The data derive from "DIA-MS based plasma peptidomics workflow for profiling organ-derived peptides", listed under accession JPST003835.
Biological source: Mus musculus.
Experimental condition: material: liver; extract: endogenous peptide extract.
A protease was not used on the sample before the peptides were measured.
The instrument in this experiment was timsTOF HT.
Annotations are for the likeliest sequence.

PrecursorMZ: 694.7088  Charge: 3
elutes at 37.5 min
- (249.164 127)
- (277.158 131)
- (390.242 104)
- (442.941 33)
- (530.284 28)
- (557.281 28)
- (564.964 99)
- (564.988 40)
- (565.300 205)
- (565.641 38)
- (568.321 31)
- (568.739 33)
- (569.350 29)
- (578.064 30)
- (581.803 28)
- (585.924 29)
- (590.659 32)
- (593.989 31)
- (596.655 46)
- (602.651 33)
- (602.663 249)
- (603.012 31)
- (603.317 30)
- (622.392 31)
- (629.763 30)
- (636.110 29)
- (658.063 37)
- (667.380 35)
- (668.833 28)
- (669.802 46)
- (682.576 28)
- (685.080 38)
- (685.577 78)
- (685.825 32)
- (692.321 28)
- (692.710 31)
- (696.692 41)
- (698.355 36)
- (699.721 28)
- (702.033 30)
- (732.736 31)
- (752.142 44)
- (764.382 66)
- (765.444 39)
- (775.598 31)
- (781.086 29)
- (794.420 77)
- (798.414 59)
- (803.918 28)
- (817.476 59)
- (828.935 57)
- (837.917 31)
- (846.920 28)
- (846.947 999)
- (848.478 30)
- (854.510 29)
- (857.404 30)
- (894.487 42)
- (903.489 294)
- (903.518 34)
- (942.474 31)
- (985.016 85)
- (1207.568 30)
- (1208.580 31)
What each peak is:
764.382  y(8)
1207.568  y(13)
798.414  y(16)²⁺
846.947  y(17)²⁺
564.964  y(17)³⁺
903.489  y(18)²⁺
602.663  y(18)³⁺
985.016  y(19)²⁺
277.158  b(2)
390.242  b(3)
894.487  b(17)-NH3²⁺
249.164  a(2)
1208.580  y(13) M+1
Peptide candidates:
1. LYLPLFKPSASTSKVTAGDS 90%
Elemental formula: C95H152N22O30 | Precursor error: +0.0 ppm | Bonds covered: 6 of 19 | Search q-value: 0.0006 | Species: Mus musculus | Order not fixed by the main ion series: L5-K7, P8-T12, S13-S20